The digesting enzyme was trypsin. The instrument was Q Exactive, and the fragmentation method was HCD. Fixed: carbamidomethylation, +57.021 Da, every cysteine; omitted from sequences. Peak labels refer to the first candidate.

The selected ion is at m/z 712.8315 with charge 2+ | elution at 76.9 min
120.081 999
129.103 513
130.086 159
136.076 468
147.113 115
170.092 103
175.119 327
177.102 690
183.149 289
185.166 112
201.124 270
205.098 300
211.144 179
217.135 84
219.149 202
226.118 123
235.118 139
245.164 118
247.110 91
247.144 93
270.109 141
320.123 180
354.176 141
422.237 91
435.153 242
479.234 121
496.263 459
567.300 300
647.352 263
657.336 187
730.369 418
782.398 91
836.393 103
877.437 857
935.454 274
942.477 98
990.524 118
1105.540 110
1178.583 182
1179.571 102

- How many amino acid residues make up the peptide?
  It has 12 residues.

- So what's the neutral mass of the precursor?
  1423.648 Da, calculated as (m/z − 1.00728) × 2.

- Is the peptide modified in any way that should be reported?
  The answer is no.

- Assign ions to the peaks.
  m/z 120.081: immonium F
m/z 136.076: immonium Y
m/z 175.119: y1
m/z 177.102: a2
m/z 205.098: b2
m/z 235.118: internal-PH
m/z 320.123: b3
m/z 435.153: b4
m/z 479.234: y4-NH3
m/z 496.263: y4
m/z 567.300: y5
m/z 730.369: y6
m/z 877.437: y7
m/z 990.524: y8
m/z 1105.540: y9

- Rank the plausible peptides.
  * GFDDIFYAPHSR [confident, 99%]

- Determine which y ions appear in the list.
  y1, y4, y5, y6, y7, y8 and y9.

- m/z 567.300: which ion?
  m/z 567.300 is due to y5, that is, the last 5 residues (APHSR), charge 1+.

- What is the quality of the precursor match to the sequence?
  Using the theoretical m/z of 712.8333, one obtains an error of -2.5 ppm.

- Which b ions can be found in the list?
  b2, b3 and b4.